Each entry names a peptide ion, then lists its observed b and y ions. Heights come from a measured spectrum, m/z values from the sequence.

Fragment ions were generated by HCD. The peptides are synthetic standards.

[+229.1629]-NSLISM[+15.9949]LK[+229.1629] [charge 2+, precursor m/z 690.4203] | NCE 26
344.213  53 <b1>
376.276  62 <y1>
431.245  42 <b2>
489.360  31 <y2>
544.329  78 <b3>
636.395  15 <y3>
657.413  100 <b4>
723.427  53 <y4>
744.445  37 <b5>
836.511  31 <y5>
891.481  15 <b6>
949.595  16 <y6>
1004.565  23 <b7>
1036.627  23 <y7>

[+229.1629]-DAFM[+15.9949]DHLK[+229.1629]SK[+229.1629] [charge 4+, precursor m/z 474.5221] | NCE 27
345.197  6 <b1>
357.574  35 <y5^3+>
376.276  4 <y1>
395.917  6 <y6^3+>
410.786  72 <y3^2+>
416.234  8 <b2>
444.928  6 <y7^3+>
463.308  16 <y2>
467.328  100 <y4^2+>
478.260  16 <b8^3+>
481.716  33 <b6^2+>
507.271  3 <b9^3+>
517.630  7 <y9^3+>
535.858  21 <y5^2+>
538.258  10 <b7^2+>
563.303  18 <b3>
593.371  18 <y6^2+>
666.889  3 <y7^2+>
710.338  2 <b4>
825.365  8 <b5>

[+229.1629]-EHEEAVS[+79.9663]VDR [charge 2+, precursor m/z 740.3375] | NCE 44
175.119  100 <y1>
359.213  47 <b1>
413.201  19 <b5^2+>
496.272  30 <b2>
625.314  21 <b3>
754.357  30 <b4>
825.394  19 <b5>

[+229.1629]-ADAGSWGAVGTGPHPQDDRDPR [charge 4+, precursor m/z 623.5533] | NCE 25
175.119  3 <y1>
272.172  100 <y2>
329.667  6 <y5^2+>
416.234  2 <b2>
430.538  1 <y11^3+>
464.220  3 <y12^3+>
483.227  5 <y13^3+>
516.250  7 <y14^3+>
539.929  3 <y15^3+>
543.300  2 <y4>
544.293  6 <b4>
558.936  8 <y16^3+>
616.792  10 <y10^2+>
620.963  3 <y17^3+>
631.325  25 <b5>
645.303  10 <y11^2+>
695.827  12 <y12^2+>
702.338  4 <b19^3+>
724.337  73 <y13^2+>
740.680  92 <b20^3+>
747.370  3 <b14^2+>
773.871  28 <y14^2+>
809.390  10 <y15^2+>
817.404  6 <b6>
837.901  23 <y16^2+>
874.426  14 <b7>
917.440  6 <b17^2+>
945.463  36 <b8>
1044.531  3 <b9>

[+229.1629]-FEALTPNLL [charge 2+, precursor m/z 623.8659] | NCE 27
132.102  1 <y1>
245.186  9 <y2>
359.229  1 <y3>
456.282  31 <y4>
506.281  2 <b2>
557.329  4 <y5>
577.318  5 <b3>
690.402  21 <b4>
791.450  100 <b5>
1002.546  35 <b7>
1115.630  2 <b8>

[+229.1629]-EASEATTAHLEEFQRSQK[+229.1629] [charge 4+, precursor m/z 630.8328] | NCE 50
359.213  40 <b1>
376.276  75 <y1>
430.250  38 <b2>
504.334  11 <y2>
511.801  6 <y6^2+>
517.282  55 <b3>
564.280  4 <b9^2+>
576.322  7 <y7^2+>
591.366  18 <y3>
640.843  7 <y8^2+>
646.325  100 <b4>
697.385  12 <y9^2+>
717.362  42 <b5>
818.409  18 <b6>
919.457  9 <b7>
990.494  4 <b8>
1240.637  4 <b10>

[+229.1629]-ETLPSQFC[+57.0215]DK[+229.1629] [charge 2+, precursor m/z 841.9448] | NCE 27
359.213  44 <b1>
376.276  99 <y1>
460.260  52 <b2>
491.303  9 <y2>
555.776  11 <y7^2+>
573.345  100 <b3>
612.318  3 <y8^2+>
651.333  12 <y3>
670.397  3 <b4>
757.429  5 <b5>
798.402  12 <y4>
885.488  7 <b6>
926.460  3 <y5>
1013.492  4 <y6>
1032.556  3 <b7>
1110.545  49 <y7>
1192.587  2 <b8>
1223.629  6 <y8>
1307.614  14 <b9>
1324.677  7 <y9>

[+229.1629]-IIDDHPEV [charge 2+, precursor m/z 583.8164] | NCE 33
247.129  5 <y2>
343.254  8 <b1>
344.182  100 <y3>
412.229  36 <b5^2+>
456.338  4 <b2>
460.756  6 <b6^2+>
481.241  3 <y4>
525.277  46 <b7^2+>
571.365  24 <b3>
596.267  7 <y5>
686.392  74 <b4>
823.451  76 <b5>

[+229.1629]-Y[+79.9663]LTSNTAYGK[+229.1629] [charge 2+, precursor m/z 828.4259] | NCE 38
376.276  40 <y1>
433.297  90 <y2>
473.200  100 <b1>
586.284  38 <b2>
596.361  70 <y3>
667.398  40 <y4>
687.332  21 <b3>
768.445  27 <y5>
774.364  10 <b4>
882.488  18 <y6>
888.407  27 <b5>
969.520  29 <y7>
989.454  10 <b6>
1060.491  9 <b7>
1070.568  25 <y8>
1183.652  17 <y9>
1223.555  13 <b8>
1280.576  7 <b9>

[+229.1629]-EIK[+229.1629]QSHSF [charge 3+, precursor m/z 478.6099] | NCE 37
166.086  15 <y1>
253.118  11 <y2>
359.213  8 <b1>
390.177  2 <y3>
415.281  35 <b3^2+>
472.297  5 <b2>
479.310  58 <b4^2+>
481.766  1 <y6^2+>
522.826  100 <b5^2+>
591.356  10 <b6^2+>
634.872  1 <b7^2+>
957.613  1 <b4>